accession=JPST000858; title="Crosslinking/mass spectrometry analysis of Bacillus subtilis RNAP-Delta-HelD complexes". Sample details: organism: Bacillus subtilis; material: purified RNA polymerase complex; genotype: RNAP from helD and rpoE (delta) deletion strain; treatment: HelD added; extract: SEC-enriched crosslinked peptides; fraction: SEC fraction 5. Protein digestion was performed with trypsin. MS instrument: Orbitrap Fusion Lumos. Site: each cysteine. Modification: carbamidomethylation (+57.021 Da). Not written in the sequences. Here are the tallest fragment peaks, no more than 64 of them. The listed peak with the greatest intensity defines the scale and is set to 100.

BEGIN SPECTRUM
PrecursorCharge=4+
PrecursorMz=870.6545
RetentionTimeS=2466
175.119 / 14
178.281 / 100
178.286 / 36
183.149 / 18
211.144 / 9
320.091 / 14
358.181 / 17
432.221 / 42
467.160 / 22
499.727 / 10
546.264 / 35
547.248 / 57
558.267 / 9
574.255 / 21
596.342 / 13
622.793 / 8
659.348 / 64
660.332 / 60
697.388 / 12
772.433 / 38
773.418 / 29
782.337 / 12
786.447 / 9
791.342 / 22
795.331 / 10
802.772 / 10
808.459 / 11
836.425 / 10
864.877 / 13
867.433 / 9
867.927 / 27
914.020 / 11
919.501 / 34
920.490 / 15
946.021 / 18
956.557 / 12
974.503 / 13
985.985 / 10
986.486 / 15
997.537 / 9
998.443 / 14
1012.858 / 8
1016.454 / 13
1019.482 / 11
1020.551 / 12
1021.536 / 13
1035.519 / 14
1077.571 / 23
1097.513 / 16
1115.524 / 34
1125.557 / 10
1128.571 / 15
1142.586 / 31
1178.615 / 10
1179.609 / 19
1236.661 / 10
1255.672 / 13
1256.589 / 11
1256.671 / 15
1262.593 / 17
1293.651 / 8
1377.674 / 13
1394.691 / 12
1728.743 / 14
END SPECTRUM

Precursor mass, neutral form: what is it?
Multiplying (m/z − 1.00728) by 4 gives a neutral mass of 3478.589 Da.

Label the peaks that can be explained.
y1 at 175.12, y4 at 432.22, y5 at 546.26, y6 at 659.35, y7 at 772.43, y8 at 919.50, y9 at 1020.55, y10 at 1077.57, y11 at 1178.62, y12 at 1293.65, y13 at 1394.69, b9 at 1016.45, b10 at 1115.52, b10^2 at 558.27, b11 at 1262.59, b14^2 at 791.34, b15 at 1728.74, b15^2 at 864.88, y13-NH3 at 1377.67, y16-H2O^2 at 867.43, y16-NH3^2 at 867.93, b9-H2O at 998.44, b9-H2O^2 at 499.73, b10-H2O at 1097.51, b11-H2O^2 at 622.79, b14-H2O^2 at 782.34, int. PI-CO at 183.15, int. PI at 211.14, int. M(ox)GD at 320.09, int. PIM(ox) at 358.18, int. FM(ox)GD at 467.16, int. PIM(ox)TD at 574.26

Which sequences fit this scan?
* ETGEVKDQEVFM(ox)GDFPIM(ox)TDTGTFIINGAER - near certain

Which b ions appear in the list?
b9, b10, b11, b14 and b15.

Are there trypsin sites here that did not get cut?
Cleavage was missed after K6, for a total of 1.

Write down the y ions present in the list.
y1, y4, y5, y6, y7, y8, y9, y10, y11, y12 and y13.

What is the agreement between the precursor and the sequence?
Using the theoretical m/z of 870.6550, one obtains an error of -0.6 ppm.